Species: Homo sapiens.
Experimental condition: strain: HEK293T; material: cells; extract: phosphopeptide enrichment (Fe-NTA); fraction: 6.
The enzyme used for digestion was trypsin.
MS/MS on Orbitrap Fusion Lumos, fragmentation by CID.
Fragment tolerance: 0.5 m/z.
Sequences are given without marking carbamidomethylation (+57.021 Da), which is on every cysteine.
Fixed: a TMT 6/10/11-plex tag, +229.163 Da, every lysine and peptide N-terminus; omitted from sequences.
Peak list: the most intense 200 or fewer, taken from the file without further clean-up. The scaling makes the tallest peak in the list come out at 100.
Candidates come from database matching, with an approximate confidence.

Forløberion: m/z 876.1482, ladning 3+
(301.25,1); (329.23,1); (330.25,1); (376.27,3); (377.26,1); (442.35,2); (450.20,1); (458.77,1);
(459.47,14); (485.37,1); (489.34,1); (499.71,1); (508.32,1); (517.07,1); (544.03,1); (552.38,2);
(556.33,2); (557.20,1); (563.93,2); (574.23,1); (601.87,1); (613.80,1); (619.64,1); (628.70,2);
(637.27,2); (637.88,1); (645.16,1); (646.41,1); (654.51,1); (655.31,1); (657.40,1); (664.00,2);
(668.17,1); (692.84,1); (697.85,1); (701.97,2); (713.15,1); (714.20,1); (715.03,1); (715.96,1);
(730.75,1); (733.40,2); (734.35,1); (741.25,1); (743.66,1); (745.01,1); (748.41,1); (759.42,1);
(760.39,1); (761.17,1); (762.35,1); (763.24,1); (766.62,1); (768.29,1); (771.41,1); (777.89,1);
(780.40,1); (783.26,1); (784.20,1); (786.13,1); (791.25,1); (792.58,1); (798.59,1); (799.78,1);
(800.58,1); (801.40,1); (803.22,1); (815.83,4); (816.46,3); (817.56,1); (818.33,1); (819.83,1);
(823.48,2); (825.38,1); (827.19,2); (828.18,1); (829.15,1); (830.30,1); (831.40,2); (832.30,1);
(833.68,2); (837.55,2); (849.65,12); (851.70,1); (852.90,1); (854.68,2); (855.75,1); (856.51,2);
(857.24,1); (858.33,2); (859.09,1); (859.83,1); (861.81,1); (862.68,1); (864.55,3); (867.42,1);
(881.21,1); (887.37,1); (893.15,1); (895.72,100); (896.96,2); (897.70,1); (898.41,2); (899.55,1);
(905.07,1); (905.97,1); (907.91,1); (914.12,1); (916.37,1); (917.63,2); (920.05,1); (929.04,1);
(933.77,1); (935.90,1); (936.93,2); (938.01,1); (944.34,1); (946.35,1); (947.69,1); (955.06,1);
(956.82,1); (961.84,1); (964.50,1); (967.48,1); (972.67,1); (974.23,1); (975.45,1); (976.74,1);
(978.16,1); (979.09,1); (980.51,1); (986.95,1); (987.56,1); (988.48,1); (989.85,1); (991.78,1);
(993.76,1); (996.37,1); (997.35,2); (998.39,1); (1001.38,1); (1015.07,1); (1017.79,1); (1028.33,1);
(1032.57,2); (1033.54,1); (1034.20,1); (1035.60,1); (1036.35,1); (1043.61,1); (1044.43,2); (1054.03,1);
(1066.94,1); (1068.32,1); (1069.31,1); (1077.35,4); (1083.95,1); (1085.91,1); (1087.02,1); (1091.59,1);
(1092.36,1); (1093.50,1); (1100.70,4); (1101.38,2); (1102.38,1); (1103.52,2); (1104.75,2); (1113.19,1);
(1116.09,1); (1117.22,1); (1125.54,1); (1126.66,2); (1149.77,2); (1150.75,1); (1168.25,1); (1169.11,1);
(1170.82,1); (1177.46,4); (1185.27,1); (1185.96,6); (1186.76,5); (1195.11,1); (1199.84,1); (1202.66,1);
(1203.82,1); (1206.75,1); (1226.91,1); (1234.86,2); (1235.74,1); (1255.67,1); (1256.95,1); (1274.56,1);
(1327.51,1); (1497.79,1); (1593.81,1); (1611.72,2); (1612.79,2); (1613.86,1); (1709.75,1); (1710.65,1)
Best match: VLNTGS(+79.97)DVEEAVADALKK 0.85; or VLNT(+79.97)GSDVEEAVADALKK 0.15
Too few site-determining ions to place the modification firmly.
Modifications: phosphorylation on S6 | Precursor error: -0.3 ppm | Bond coverage: 4 of 17 | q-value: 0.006 | From protein: CLIP-associating protein 2 (CLASP2, O75122) | Location: 591-608 | Organism: Homo sapiens | Neutral mass: 2625.423 Da
Peaks accounted for for the leading candidate: y1 at 376.27, y1 13C at 377.26, y4²⁺ at 459.47, y11²⁺ at 815.83, y16-H3PO4²⁺ at 1044.43, b17-H3PO4²⁺ at 1077.35, y17-H3PO4²⁺ at 1100.70, y6 at 1103.52, b9-H3PO4 at 1126.66, y7-NH3 at 1185.96, b14-H3PO4 at 1611.72, b14-H3PO4 13C at 1612.79